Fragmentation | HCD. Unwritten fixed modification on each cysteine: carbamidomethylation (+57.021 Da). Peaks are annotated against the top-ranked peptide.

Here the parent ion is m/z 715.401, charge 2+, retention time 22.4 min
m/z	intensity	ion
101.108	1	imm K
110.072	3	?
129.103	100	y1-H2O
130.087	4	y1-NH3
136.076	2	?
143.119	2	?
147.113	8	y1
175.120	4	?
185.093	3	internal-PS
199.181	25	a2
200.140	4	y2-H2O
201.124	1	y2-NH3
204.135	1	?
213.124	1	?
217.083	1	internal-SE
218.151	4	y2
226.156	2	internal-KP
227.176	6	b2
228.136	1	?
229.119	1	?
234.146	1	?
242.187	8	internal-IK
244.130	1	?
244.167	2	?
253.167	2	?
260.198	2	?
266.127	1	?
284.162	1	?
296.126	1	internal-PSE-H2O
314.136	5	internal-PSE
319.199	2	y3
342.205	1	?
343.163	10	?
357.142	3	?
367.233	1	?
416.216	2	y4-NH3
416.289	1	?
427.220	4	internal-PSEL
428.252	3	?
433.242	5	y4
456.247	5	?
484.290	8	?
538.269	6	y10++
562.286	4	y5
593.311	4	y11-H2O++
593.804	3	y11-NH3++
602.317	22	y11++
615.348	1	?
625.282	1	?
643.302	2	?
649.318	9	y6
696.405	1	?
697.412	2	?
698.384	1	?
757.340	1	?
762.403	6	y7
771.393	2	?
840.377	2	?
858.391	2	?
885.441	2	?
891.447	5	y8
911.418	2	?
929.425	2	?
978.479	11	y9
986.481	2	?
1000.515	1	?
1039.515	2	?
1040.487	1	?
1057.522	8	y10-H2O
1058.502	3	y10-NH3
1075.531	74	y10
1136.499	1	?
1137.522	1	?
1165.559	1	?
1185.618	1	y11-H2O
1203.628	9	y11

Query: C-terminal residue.
Lysine, written K.

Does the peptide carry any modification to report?
Nope.

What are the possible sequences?
IIKPSELSENTAK (99%)

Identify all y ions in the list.
y1, y2, y3, y4, y5, y6, y7, y8, y9, y10 and y11.

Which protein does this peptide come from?
Aldehyde dehydrogenase family 3 member A2 (ALDH3A2, P51648), residues 133 to 145.